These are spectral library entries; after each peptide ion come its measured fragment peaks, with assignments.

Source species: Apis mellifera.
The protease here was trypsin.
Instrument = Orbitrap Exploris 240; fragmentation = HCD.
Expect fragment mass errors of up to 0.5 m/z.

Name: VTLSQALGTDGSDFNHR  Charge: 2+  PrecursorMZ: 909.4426
1417.8 -- 21 = y(13);
1290.7 -- 18 = y(12) 13C;
1289.7 -- 41 = y(12);
1219.7 -- 42 = y(11) 13C;
1218.6 -- 72 = y(11);
1200.6 -- 16 = y(11)-H2O;
1106.5 -- 37 = y(10) 13C;
1105.6 -- 100 = y(10);
1089.5 -- 17;
1048.5 -- 22 = y(9);
845.5 -- 20;
833.4 -- 17 = y(7) 13C;
832.5 -- 72 = y(7);
601.3 -- 20;
573.4 -- 55 = y(4);
486.3 -- 19;
483.3 -- 20;
401.3 -- 26 = b(4);
400.3 -- 19;
383.3 -- 23 = b(4)-H2O;
371.3 -- 30;
330.2 -- 16;
329.2 -- 18;
313.2 -- 16;
312.3 -- 29 = y(2);
296.2 -- 38 = b(3)-H2O;
287.2 -- 32;
284.2 -- 17;
272.2 -- 70;
259.2 -- 20;
229.2 -- 16;
226.2 -- 17;
216.1 -- 26;
201.1 -- 58 = b(2);
200.1 -- 16;
187.2 -- 18;
183.2 -- 27 = b(2)-H2O;
175.2 -- 49 = y(1);
173.1 -- 24 = a(2);
143.1 -- 27
Confidence: secure, 99%

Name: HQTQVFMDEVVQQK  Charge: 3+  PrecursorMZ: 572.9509
845.5 -- 30 = y(7);
741.4 -- 26 = b(6);
730.5 -- 28 = y(6);
601.4 -- 26 = y(5);
595.3 -- 35 = b(5) 13C;
594.4 -- 89 = b(5);
502.3 -- 46 = y(4);
495.3 -- 67 = b(4);
460.3 -- 22;
403.3 -- 33 = y(3);
386.3 -- 45;
385.3 -- 43 = y(3)-H2O;
384.2 -- 22;
347.2 -- 34;
344.2 -- 24;
343.2 -- 84;
329.2 -- 24;
284.2 -- 24;
266.2 -- 47 = b(2);
258.2 -- 34;
257.2 -- 24 = y(2)-H2O;
249.2 -- 25 = b(2)-NH3;
245.1 -- 40;
242.2 -- 27;
229.2 -- 22;
228.2 -- 80;
227.2 -- 62;
219.1 -- 37;
217.2 -- 22;
215.2 -- 58;
203.2 -- 33;
201.2 -- 35;
200.3 -- 100;
199.2 -- 52;
187.2 -- 55;
185.2 -- 26;
169.2 -- 23;
155.1 -- 23;
147.2 -- 49 = y(1);
136.2 -- 38
Confidence: secure, 99%